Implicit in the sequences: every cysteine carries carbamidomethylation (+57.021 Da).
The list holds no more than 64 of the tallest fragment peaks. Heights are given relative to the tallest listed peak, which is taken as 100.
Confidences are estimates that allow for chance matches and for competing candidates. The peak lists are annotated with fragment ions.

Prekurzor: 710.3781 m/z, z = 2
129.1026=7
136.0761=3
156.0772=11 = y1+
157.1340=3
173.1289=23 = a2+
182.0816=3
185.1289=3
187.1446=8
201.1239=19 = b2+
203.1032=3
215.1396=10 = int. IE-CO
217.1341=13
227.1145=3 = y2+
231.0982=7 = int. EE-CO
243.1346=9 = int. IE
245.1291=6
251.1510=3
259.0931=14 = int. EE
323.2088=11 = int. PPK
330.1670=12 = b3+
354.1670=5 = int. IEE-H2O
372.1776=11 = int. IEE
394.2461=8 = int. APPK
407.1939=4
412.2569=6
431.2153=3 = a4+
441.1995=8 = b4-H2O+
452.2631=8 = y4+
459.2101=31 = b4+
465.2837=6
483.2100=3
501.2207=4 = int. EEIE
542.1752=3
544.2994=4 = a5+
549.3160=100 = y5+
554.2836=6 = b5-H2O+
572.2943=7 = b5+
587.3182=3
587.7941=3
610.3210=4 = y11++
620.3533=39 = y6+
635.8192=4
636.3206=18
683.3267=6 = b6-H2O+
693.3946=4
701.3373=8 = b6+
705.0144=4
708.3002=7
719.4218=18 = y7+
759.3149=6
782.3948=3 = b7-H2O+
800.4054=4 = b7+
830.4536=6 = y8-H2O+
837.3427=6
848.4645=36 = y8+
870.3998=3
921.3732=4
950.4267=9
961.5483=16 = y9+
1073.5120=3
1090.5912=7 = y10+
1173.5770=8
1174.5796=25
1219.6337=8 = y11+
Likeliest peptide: SIEEIEVAPPKAH (confidence 0.99)
Modifications: none
Calculated mass: 1418.7405 Da
Intensity explained: 72%
Species: Homo sapiens
Neutral mass: 1418.742 Da

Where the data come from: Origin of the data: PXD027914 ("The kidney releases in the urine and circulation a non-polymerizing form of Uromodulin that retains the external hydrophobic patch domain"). The sample material stems from Homo sapiens. Sample details: method: Orbitrap Fusion Lumos, chymotrypsin digest, EThcD. The proteins had been digested by chymotrypsin. Fragmentation = HCD.